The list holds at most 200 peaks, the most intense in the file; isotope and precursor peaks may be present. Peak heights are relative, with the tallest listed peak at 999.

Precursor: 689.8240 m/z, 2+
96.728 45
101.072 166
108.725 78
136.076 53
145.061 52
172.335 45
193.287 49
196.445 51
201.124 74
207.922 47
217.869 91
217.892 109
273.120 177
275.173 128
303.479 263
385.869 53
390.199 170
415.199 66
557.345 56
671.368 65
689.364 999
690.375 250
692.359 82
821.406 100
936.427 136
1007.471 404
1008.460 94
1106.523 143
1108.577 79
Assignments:
| m/z | ion |
|---|---|
| 692.359 | y6 |
| 821.406 | y7 |
| 936.427 | y8 |
| 1007.471 | y9 |
| 145.061 | b2 |
| 273.120 | b3 |
| 101.072 | Imm-Q |
Best hit: SGQVADESLESTR
Chance of being right: 99%
Formula: C54H91N17O25; Theoretical neutral mass: 1377.6372 Da; Precursor error: -2.7 ppm; Explained intensity: 27%; Bond coverage: 6 of 12; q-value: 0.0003

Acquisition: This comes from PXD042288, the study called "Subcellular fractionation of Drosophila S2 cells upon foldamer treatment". Sample organism: Drosophila melanogaster. Recorded for this sample: material: cultured cells; medium: Schneider's Drosophila medium; time: 48 h. Cleavage enzyme: trypsin. MS2 spectra: HCD, acquired on Q Exactive HF.